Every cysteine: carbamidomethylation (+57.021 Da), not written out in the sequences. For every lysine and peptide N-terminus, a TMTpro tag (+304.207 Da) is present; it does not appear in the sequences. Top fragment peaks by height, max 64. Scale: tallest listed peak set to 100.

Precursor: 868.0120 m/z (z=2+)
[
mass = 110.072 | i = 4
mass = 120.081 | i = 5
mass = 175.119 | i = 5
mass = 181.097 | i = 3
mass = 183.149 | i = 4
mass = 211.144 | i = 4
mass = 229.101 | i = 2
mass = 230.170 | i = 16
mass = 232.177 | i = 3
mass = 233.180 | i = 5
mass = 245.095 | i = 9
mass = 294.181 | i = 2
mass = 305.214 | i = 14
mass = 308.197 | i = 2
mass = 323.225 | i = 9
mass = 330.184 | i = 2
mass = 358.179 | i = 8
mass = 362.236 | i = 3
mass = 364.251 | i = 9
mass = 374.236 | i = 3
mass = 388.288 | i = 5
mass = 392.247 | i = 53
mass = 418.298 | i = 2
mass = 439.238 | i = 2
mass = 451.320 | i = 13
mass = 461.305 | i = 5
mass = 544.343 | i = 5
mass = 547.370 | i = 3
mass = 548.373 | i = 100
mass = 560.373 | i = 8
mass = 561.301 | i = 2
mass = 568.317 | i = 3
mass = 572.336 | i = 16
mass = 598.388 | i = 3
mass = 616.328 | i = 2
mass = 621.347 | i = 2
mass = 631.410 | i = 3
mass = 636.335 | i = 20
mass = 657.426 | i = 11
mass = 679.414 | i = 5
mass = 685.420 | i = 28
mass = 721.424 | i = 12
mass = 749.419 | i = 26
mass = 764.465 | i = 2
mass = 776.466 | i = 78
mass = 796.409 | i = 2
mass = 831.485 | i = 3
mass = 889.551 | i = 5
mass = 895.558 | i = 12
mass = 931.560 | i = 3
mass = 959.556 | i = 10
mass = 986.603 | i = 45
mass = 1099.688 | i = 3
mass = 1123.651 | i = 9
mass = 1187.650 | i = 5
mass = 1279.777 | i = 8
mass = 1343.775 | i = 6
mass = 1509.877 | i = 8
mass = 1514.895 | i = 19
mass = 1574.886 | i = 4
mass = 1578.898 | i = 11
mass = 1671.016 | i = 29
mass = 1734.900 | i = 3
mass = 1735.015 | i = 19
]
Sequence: SPM(ox)IPLPMPK (0.99)
Modified residues: oxidation on M3
Calculated mass: 1734.0069 Da
Error: +1.5 ppm
Share of listed intensity explained: 74%
From protein: Carnitine O-acetyltransferase (CRAT, A0A9F2RDZ1)
Protein positions: 398-407
Species: Python bivittatus
Neutral mass: 1734.009 Da
Residues the ladder does not order: P2-M3
Ion assignments:
| m/z | ion |
|---|---|
| 548.373 | y2 |
| 776.466 | y4 |
| 392.247 | b1 |
| 986.603 | y6 |
| 685.420 | b4-CH4SO |
| 749.419 | b4 |
| 636.335 | b3 |
| 1735.015 | p |
| 572.336 | b3-CH4SO |
| 305.214 | intact tag |
| 451.320 | y1 |
| 721.424 | a4 |
| 895.558 | b6-CH4SO |
| 959.556 | b6 |
| 245.095 | internal PM(ox) |
| 364.251 | a1 |
| 1123.651 | b8-CH4SO |
| 1279.777 | y9-CH4SO |
| 358.179 | internal PM(ox)I |
| 1343.775 | y9 |
| 889.551 | y5 |
| 679.414 | y3 |
| 461.305 | a2 |
| 1187.650 | b8 |
| 211.144 | internal IP |
| 183.149 | internal IP-CO |
| 1099.688 | y7 |
| 568.317 | internal PM(ox)IPL |
| 931.560 | a6 |
| 308.197 | internal PLP |
| 229.101 | internal PM |
| 439.238 | internal PLPM |

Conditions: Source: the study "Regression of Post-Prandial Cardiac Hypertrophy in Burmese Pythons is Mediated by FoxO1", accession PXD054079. Biological source: Python bivittatus. Sample details: material: heart ventricle tissue; mixed: pooled feeding timepoints (TMT multiplex). Proteins were subjected to digestion with trypsin. Spectrometer: Q Exactive HF-X. Charge deconvolution was applied to those fragments whose charge was readable.